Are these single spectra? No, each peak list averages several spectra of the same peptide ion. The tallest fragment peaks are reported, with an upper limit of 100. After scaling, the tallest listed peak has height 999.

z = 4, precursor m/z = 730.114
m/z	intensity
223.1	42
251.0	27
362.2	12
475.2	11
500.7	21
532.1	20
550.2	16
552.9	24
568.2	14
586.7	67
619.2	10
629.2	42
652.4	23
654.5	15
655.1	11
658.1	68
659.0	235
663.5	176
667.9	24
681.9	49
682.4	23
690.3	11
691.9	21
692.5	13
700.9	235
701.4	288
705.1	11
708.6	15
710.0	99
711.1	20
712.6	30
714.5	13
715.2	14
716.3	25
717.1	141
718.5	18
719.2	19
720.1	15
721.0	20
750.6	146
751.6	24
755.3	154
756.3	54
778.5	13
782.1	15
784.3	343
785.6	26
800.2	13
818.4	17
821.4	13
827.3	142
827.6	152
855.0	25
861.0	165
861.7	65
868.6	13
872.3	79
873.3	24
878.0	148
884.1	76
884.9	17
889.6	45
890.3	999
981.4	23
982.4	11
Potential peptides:
1. SYSTESYGASQTRPVSARPTM(ox)AALLEK (99%)
Calculated mass: 2916.4287 Da
Residues whose order the peaks leave open: S1-Y2, Y7-R13, P14-K27
Peak identities: 784.3 = y_22^3+ | 700.9 = y_20^3+ or b_13-H2O^2+ | 861.0 = y_24^3+ | 755.3 = y_21^3+ | 878.0 = b_17-H2O^2+ | 750.6 = y_14^2+ | 827.3 = y_23^3+ | 710.0 = b_13^2+ or b_20^3+ | 223.1 = a_2 | 251.0 = b_2

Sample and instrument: The sample was prepared from Rattus norvegicus. Fragmentation mode: CID. Fragments were measured at unit resolution, so match them within 0.5 m/z.